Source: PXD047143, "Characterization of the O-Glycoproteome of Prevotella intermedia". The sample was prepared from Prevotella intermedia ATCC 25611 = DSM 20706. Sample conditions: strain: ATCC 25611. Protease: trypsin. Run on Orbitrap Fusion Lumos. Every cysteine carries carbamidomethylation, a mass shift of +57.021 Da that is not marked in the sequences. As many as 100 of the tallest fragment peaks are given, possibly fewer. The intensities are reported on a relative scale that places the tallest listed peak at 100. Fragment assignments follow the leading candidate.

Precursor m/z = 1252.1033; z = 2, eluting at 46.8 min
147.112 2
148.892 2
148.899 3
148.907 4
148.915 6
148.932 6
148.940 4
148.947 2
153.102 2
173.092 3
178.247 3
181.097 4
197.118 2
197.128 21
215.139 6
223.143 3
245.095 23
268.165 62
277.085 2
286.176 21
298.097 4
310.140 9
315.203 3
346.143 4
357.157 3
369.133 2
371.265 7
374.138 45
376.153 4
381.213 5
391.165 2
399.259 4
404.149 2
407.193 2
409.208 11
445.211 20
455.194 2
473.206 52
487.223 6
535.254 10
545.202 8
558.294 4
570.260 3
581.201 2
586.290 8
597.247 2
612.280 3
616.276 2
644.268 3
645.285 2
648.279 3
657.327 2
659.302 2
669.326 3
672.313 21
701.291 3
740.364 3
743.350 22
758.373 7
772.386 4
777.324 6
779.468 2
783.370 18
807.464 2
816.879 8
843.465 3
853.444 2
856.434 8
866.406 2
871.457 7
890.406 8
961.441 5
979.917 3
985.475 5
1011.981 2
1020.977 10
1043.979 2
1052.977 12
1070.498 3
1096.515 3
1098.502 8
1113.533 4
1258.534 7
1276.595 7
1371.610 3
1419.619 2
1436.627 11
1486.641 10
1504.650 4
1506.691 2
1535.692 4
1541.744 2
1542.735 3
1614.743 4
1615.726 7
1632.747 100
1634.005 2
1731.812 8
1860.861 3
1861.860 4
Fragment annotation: y1+ +K (147.112); y4+ +CLD (535.254); y5+ +H (672.313); y6+ +A (743.350); y7+ +I (856.434); y8+ +E (985.475); y9+ +Q (1113.533); y10+ +Y (1276.595); y11+ +C (1436.627); y12+ +V (1535.692); y13+ +P (1632.747); y13++ (816.879); y14+ +V (1731.812); y14++ (866.406); y15+ +E (1860.861); y17++ +PM(ox) (1052.977); b2+ +IT (215.139); b3+ +A (286.176); b4+ +L (399.259); b7+ +PM(ox)E (772.386); b8+ +V (871.457); y9-NH3+ (1096.515); y13-H2O+ (1614.743); y13-NH3+ (1615.726); y17-CH4SO++ (1020.977); y17-H2O++ (1043.979); b2-H2O+ (197.128); b3-H2O+ (268.165); b8-CH4SO+ (807.464); b8-H2O+ (853.444); a4+ (371.265); a8+ (843.465); TA internal (173.092); PM(ox) internal (245.095); M(ox)E internal (277.085); HC internal (298.097); PVC internal (357.157); AHC internal (369.133); PM(ox)E internal (374.138); M(ox)EV internal (376.153); PM(ox)EV internal (473.206); LPM(ox)E internal (487.223); PM(ox)EVP internal (570.260); CYQE internal (581.201); PVCYQ internal (648.279); PM(ox)EVPV internal (669.326); PVCYQE internal (777.324); y15+ 13C (1861.860)
Proposed peptides:
1. ITALPM(ox)EVPVCYQEIAHCLDK | 99%
Modified residues: oxidation on M6 | Molecular formula: C109H175N27O34S3 | Observed mass: 2502.192 Da